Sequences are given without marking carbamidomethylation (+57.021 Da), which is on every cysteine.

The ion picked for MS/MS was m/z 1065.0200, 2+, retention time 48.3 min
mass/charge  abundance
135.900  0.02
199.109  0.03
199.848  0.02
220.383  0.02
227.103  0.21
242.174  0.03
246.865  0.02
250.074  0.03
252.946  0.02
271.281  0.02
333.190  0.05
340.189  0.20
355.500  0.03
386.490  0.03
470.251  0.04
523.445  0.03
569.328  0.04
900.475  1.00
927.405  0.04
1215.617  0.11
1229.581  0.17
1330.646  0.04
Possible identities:
1. PELMAEKDSLDPSFVHASR (fairly confident)
Modified residues: none
Molecular formula: C92H145N25O31S
Monoisotopic mass: 2128.0259 Da
Precursor error: -0.2 ppm
Explained intensity: 84%
Cleavages seen: 7 of 18
Taxon: Homo sapiens
Precursor neutral mass: 2128.025 Da
Identified fragments:
mz,ion
333.190,y3
470.251,y4
900.475,y8
1215.617,y11
1330.646,y12
227.103,b2
340.189,b3
1229.581,b11
199.109,a2

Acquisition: Derived from Homo sapiens. Ion dissociation was performed by HCD.